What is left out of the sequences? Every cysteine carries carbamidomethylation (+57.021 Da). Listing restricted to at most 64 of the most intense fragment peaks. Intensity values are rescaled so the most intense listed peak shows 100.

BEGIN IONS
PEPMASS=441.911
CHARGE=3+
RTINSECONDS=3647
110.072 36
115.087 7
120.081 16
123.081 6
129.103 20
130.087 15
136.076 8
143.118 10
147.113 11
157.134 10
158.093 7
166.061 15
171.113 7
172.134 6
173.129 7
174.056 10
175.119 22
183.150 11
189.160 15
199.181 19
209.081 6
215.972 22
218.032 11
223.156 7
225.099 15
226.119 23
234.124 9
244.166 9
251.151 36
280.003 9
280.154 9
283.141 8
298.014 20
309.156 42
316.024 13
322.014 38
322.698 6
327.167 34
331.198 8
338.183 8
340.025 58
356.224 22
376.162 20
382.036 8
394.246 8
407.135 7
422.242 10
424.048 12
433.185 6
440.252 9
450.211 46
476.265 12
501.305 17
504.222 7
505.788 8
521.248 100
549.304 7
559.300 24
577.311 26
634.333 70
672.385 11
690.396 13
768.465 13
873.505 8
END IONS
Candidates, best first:
  IHPQTIIAGW[+31.9898]R (0.90)
Molecular formula: C60H94N18O16; Theoretical neutral mass: 1322.7095 Da; Backbone bonds with an ion: 7 of 10; Protein's organism: Homo sapiens; Order taken from the database: I1-H2, P3-Q4, G9-W10
Explained peaks:
m/z 110.072: imm H
m/z 158.093: y1-NH3
m/z 175.119: y1
m/z 223.156: a2
m/z 226.119: internal PQ
m/z 251.151: b2
m/z 280.154: b5-H2O 2+
m/z 309.156: y5-NH3 2+
m/z 327.167: internal PQT
m/z 376.162: y2-NH3
m/z 433.185: y3-NH3
m/z 440.252: internal PQTI
m/z 450.211: y3
m/z 476.265: b4
m/z 504.222: y4-NH3
m/z 521.248: y4
m/z 559.300: b5-H2O
m/z 577.311: b5
m/z 634.333: y5
m/z 672.385: b6-H2O
m/z 690.396: b6

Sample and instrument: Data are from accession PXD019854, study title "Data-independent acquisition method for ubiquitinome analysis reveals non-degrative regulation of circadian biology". The sample was prepared from Homo sapiens. Digestion protease: trypsin. The instrument was Q Exactive, and the fragmentation method was HCD.